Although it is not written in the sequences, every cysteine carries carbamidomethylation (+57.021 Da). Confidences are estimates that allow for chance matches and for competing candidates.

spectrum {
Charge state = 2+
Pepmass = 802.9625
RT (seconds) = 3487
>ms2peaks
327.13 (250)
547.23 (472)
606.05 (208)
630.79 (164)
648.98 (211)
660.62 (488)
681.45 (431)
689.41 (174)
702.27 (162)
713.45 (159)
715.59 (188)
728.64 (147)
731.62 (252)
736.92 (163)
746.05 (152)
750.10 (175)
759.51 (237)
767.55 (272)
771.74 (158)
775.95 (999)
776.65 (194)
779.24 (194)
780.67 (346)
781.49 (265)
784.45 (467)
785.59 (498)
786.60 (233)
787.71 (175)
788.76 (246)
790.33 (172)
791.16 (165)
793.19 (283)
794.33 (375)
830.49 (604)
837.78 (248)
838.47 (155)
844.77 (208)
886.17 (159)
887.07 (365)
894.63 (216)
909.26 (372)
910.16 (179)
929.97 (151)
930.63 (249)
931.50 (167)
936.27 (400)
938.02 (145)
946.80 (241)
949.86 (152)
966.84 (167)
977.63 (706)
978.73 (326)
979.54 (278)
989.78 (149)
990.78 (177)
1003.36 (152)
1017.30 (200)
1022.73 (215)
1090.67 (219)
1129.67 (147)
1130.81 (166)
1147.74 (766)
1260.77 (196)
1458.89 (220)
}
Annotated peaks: y4 at 547.23, y5 +L at 660.62, y7 +GL at 830.49, y8 +F at 977.63, y9 +L at 1090.67, y10 +G at 1147.74, y11 +I at 1260.77, y12²⁺ +T at 681.45, y13²⁺ +E at 746.05, b13 at 1458.89, b3-H2O at 327.13, prec-H2O²⁺ at 794.33, y8 M+1 at 978.73
Likeliest peptide: NETIGLFGLLRMLK
ID confidence: near certain, 99%
Other possibilities: none close
Formula: C73H125N19O19S | Protein: Uncharacterized protein YjlC (yjlC, O34633) | Residues: 102-115 | Species: Bacillus subtilis | Measured neutral mass: 1603.910 Da | Peptide ends: one end was not made by the enzyme

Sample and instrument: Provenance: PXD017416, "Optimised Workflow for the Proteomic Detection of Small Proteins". Species sampled: Bacillus subtilis subsp. subtilis str. 168. The sample: strain: 168 trp+; material: cells (intracellular proteins); extract: Lys-C digest; method: LTQ Orbitrap Elite, CID. These are CID spectra. Low-resolution MS/MS; allow 0.5 m/z on fragment masses.